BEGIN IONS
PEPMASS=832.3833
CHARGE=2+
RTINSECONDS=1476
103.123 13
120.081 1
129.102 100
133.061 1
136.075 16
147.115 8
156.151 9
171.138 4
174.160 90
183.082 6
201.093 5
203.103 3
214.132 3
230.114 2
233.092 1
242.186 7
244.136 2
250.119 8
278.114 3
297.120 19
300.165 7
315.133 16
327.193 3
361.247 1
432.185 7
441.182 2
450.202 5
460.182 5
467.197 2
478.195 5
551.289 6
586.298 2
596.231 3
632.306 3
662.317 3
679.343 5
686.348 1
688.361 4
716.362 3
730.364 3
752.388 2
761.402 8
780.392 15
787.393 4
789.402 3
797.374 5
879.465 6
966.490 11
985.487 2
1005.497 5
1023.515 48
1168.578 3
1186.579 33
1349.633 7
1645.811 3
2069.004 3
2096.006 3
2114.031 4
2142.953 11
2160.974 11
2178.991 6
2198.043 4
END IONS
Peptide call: EANYYGSVTQCSTLK (99%)
Modified residues: none | Molecular formula: C71H110N18O26S | Calculated monoisotopic mass: 1662.7559 Da | Precursor mass error: -2.3 ppm | Cleavages seen: 10 of 14 | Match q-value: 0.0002 | Precursor neutral mass: 1662.752 Da
Annotation:
y1 +K	147.115
y3 +TL	361.247
y5 +CS	551.289
y6 +Q	679.343
y7 +T	780.392
y8 +V	879.465
y9 +S	966.490
y10 +G	1023.515
y11 +Y	1186.579
y12 +Y	1349.633
b3 +EAN	315.133
b4 +Y	478.195
y1-H2O	129.102
y2-H2O	242.186
y6-NH3	662.317
y10-H2O	1005.497
y11-H2O	1168.578
b3-H2O	297.120
b4-H2O	460.182
a4	450.202
Y immonium	136.075

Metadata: The protease here was trypsin.